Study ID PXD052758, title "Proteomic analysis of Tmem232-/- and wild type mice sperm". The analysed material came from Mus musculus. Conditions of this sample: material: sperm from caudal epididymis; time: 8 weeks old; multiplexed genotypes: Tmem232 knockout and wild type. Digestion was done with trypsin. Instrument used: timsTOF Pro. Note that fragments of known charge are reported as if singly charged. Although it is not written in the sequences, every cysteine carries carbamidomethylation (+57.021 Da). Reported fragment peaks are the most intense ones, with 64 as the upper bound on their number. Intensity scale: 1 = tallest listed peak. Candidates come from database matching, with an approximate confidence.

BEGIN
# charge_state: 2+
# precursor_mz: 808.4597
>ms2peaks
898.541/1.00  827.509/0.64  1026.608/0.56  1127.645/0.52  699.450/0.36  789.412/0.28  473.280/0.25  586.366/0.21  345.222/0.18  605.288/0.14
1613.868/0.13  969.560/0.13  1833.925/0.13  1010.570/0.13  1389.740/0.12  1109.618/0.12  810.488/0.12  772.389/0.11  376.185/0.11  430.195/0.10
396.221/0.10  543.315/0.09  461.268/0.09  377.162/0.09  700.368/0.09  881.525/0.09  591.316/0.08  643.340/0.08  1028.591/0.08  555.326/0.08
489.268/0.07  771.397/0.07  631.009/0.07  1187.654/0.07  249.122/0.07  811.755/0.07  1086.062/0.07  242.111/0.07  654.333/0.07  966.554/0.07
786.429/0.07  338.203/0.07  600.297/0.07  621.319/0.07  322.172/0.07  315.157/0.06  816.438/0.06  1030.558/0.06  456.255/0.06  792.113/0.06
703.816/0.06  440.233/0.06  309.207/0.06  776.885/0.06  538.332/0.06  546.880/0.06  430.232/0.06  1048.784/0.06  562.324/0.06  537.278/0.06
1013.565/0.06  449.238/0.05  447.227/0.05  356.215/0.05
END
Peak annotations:
mz,ion
345.222,y(3)
473.280,y(4)
586.366,y(5)
699.450,y(6)
827.509,y(7)
898.541,y(8)
1026.608,y(9)
1127.645,y(10)
1389.740,y(12)
489.268,b(4)
789.412,b(7)
1030.558,b(9)
456.255,y(4)-NH3
810.488,y(7)-NH3
881.525,y(8)-NH3
555.326,y(10)-H2O 2+
700.368,b(6)-H2O
771.397,b(7)-H2O
772.389,b(7)-NH3
249.122,internal-FT
376.185,internal-LDF
Rank 1: LLDFTQAQLLQGLR (confidence 0.99)
Chemical formula: C73H122N20O21 | Error: -2.8 ppm | Share of listed intensity explained: 60% | Cleavages seen: 9 of 13 | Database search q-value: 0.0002 | Protein match: Neuroblastoma amplified sequence (Nbas, E9Q411) | Order not shown by the fragments: D3-F4, G12-R14